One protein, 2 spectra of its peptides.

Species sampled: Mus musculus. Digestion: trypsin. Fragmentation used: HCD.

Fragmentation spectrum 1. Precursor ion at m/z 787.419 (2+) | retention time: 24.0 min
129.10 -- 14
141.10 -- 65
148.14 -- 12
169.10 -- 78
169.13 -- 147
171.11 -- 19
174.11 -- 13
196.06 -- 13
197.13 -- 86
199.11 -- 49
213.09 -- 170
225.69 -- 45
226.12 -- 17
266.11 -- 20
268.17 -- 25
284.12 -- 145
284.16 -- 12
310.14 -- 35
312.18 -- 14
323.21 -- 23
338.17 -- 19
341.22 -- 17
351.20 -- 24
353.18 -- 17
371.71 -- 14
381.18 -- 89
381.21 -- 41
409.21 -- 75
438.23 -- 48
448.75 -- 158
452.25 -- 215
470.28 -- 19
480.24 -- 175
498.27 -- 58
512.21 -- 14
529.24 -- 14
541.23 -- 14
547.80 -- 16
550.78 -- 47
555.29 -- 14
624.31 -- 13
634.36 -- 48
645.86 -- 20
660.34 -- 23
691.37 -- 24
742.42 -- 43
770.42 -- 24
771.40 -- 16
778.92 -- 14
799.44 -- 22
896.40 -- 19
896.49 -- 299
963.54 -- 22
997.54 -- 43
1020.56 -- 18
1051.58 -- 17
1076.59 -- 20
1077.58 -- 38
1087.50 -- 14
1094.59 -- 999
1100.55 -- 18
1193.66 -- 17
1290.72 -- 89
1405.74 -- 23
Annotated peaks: y11 at 1094.59, y9 at 896.49, a5 at 452.25, b5 at 480.24, internal-PD at 213.09, y9^2 at 448.75, internal-PV-CO at 169.13, b3 at 284.12, b4 at 381.18, y13 at 1290.72, internal-PV at 197.13, b2 at 169.10, internal-PDPV at 409.21, a2 at 141.10, internal-PT at 199.11, y10 at 997.54, y7 at 742.42, internal-PDP at 310.14, b7-H2O at 660.34, y14 at 1405.74, y8 at 799.44, y11-H2O at 1076.59, y13^2 at 645.86, b3-H2O at 266.11, y4-NH3 at 470.28, internal-PT-CO at 171.11, internal-GPA at 226.12, a4 at 353.18, y12 at 1193.66, y11^2 at 547.80
Call: APDPVPTPGPASAQLR
ID confidence: secure
Alternative assignments: none

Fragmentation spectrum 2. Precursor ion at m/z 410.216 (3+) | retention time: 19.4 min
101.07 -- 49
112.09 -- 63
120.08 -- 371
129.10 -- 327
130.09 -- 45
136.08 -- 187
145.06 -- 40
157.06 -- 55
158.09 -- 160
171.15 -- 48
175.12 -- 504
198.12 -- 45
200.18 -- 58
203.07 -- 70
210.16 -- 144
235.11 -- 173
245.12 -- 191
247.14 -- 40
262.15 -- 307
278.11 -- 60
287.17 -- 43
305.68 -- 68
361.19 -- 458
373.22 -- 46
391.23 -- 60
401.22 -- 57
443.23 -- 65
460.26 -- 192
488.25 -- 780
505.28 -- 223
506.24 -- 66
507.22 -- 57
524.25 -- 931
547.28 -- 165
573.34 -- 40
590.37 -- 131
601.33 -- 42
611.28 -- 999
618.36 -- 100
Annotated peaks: y5 at 611.28, y4 at 524.25, b4-NH3 at 488.25, y1 at 175.12, imm F at 120.08, y2 at 262.15, b4 at 505.28, y2-NH3 at 245.12, imm Y at 136.08, internal-FS at 235.11, y1-NH3 at 158.09, b2-H2O at 210.16, a5 at 590.37, b5 at 618.36, internal-SD at 203.07, y4-H2O at 506.24, imm R-NH3 at 112.09, b3 at 391.23, internal-YN at 278.11, a2 at 200.18, y4-NH3 at 507.22, b3-H2O at 373.22, b5-NH3 at 601.33
Call: KVYNISDFSR
ID confidence: secure
Alternative assignments: none

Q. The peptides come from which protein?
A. Acyl-CoA (8-3)-desaturase (Fads1, Q920L1).

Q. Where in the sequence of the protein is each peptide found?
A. APDPVPTPGPASAQLR (2-17), KVYNISDFSR (44-53).

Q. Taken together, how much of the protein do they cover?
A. A total of 26 of 447 residues (6%).